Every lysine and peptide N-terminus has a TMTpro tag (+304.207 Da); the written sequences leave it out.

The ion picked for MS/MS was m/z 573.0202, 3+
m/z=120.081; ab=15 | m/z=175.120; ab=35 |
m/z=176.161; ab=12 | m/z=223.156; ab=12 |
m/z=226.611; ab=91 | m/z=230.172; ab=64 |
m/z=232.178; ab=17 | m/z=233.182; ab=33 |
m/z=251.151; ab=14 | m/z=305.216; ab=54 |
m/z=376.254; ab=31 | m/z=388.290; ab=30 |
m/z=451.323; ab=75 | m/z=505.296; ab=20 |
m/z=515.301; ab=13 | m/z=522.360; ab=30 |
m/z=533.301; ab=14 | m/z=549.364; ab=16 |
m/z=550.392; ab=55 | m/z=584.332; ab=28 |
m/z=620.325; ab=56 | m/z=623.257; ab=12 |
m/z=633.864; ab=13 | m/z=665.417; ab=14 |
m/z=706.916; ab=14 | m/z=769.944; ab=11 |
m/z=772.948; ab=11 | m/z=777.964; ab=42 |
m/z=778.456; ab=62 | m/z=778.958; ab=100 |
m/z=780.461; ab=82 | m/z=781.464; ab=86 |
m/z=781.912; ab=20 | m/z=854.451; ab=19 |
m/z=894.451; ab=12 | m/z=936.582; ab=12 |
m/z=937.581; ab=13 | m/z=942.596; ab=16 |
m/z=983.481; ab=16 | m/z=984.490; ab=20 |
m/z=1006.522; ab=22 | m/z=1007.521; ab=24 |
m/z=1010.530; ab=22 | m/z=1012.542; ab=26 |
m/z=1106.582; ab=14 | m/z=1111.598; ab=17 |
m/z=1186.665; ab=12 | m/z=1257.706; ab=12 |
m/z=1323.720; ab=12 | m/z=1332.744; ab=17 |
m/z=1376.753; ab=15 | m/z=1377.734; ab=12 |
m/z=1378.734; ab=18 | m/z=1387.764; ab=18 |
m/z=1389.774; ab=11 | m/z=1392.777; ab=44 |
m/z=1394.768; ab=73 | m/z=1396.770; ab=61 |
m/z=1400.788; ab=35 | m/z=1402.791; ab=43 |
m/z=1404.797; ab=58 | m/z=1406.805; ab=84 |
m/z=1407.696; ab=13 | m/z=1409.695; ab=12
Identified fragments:
451.323: y1+
620.325: b3+
550.392: y2+
305.216: cleaved tag
376.254: b1+
584.332: b5++
505.296: b2+
549.364: y4++
665.417: y3+
633.864: b6++
Best match: AEDKDVK
Confidence: 99%
Formula: C57[13C]21H132N12[15N]6O23
Intensity explained: 18%
Bonds covered: 6 of 6
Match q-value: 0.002
Species: Mus musculus
Residues the ladder does not order: none

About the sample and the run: Species: Mus musculus. Recorded for this sample: run type: fraction series; material: neocortex; fraction: basic pH fraction 64. Digest: trypsin. The peptide ions were fragmented by HCD; the mass spectrometer was Orbitrap Exploris 480.